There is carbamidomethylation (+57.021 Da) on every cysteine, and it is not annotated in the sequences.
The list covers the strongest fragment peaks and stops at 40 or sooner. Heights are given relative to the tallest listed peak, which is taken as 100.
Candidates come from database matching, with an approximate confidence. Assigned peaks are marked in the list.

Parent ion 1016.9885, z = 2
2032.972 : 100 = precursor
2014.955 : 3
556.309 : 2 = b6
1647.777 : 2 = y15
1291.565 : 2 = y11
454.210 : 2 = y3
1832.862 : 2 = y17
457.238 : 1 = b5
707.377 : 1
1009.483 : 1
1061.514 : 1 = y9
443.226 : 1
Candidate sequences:
1. ISNAAVSVN[Deamidated]DHSALAQFCK - fairly high
PTMs: deamidation on N9; Calculated mass: 2031.9684 Da; Share of listed intensity explained: 95%; Bonds covered: 7 of 18; Organism: Mus musculus; Order not fixed by the main ion series: I1-S2, N3-A4, S7-V8, N9-D10, H11-Q16, F17-K19

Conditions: The sample analysed here came from Mus musculus. Recorded for this sample: treatment: proximity-dependent biotinylation of Lima1 interactors; extract: anti-biotin antibody enrichment of biotinylated peptides. The proteins were cleaved with trypsin. MS/MS acquired on timsTOF Pro. Multiply charged fragments may be listed at their singly charged m/z, since the data were charge-deconvoluted.